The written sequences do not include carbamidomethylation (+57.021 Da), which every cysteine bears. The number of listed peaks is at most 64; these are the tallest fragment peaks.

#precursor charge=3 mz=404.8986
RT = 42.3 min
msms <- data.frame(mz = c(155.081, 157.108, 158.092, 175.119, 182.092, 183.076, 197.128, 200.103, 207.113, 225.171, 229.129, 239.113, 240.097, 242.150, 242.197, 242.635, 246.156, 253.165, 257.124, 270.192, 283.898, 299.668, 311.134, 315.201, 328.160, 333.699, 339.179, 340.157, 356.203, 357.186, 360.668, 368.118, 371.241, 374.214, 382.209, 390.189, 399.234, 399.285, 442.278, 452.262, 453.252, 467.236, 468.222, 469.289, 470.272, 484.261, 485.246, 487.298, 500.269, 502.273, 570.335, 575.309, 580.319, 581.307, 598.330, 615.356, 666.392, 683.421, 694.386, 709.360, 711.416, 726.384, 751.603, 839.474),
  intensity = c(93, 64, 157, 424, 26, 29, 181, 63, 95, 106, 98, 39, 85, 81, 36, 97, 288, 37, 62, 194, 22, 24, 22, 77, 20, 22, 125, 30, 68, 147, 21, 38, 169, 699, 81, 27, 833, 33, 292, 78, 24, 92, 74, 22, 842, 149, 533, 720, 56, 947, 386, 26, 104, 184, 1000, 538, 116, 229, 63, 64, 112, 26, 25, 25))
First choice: RLEAQLQQAR (99%)
PTMs: none
Elemental formula: C50H89N19O16
Monoisotopic mass: 1211.6735 Da
Precursor mass error: +0.4 ppm
Matched intensity: 79%
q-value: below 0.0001
Protein: Resistance-Nodulation-Cell Division (RND) multidrug efflux membrane fusion protein MexE (mexE, Q9I0Y9)
Location: 106-115
Taxon: Pseudomonas aeruginosa
Precursor neutral mass: 1211.674 Da
Order not fixed by the main ion series: R1-L2
Identified fragments: y1+ = 175.119; y2+ = 246.156; y3+ = 374.214; y4+ = 502.273; y5+ = 615.356; b2+ = 270.192; b3+ = 399.234; b4+ = 470.272; b5+ = 598.330; b5++ = 299.668; b6+ = 711.416; b7+ = 839.474; y1-H2O+ = 157.108; y1-NH3+ = 158.092; y2-NH3+ = 229.129; y3-H2O+ = 356.203; y3-NH3+ = 357.186; y4-H2O+ = 484.261; y4-NH3+ = 485.246; y6-NH3+ = 726.384; b2-NH3+ = 253.165; b3-NH3+ = 382.209; b4-H2O+ = 452.262; b5-H2O+ = 580.319; b5-NH3+ = 581.307; b6-NH3+ = 694.386; a2+ = 242.197; a3+ = 371.241; a4+ = 442.278; a5+ = 570.335; a6+ = 683.421; AQ internal = 200.103; QL internal = 242.150; QQ internal = 257.124; QQA internal = 328.160

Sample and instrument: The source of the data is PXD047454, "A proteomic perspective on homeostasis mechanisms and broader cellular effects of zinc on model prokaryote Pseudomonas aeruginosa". Sample origin: Pseudomonas aeruginosa PAO1. Experimental condition: material: cells; medium: M9 minimal medium; time: 16 h (mid-log phase). The proteins had been digested by trypsin. The spectra were recorded on Q Exactive.